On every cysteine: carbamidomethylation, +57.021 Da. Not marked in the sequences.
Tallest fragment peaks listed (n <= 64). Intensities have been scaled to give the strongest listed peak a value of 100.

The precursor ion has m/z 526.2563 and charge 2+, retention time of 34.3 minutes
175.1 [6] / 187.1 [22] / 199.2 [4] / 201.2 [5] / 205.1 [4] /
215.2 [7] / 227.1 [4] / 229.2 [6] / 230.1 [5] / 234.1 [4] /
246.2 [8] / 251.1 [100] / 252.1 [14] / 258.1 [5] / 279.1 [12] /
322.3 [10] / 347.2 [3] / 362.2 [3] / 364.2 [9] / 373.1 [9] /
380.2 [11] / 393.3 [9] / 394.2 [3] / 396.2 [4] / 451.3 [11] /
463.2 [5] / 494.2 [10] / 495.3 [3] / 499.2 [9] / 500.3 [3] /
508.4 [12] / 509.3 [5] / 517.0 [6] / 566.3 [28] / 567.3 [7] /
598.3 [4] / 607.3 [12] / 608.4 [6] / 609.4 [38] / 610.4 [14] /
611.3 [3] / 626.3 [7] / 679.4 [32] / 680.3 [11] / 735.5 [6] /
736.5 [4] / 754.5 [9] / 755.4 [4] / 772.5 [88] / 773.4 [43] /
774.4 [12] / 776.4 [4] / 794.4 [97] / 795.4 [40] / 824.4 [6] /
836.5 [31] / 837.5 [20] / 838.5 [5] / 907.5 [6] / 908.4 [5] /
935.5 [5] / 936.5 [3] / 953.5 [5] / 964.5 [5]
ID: SGIDLDEFR
Confidence in the match: 0.99
Precursor mass error: -0.1 ppm
Cleavages seen: 8 of 8
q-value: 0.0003
Neutral mass: 1050.498 Da
Order not fixed by the main ion series: none
Peak identities: y6 794.4; y6 M+1 795.4; y5 679.4; y4 566.3; y3 451.3; y5 M+1 680.3; y2 322.3; b4 373.1; y4 M+1 567.3; y7 907.5; y1 175.1; b3 258.1; y8 964.5; y7 M+1 908.4; y6-18 776.4

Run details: Sample conditions: organism: enrichment culture (Acetobacterium wieringae and Comamonas sp.); material: cells; medium: H2/bicarbonate minimal medium; treatment: isoprene; time: 10 days. The protease used was trypsin. The mass spectrometer used was Orbitrap Fusion Lumos, with HCD as the fragmentation method. Fragment m/z values are accurate only to about 0.5.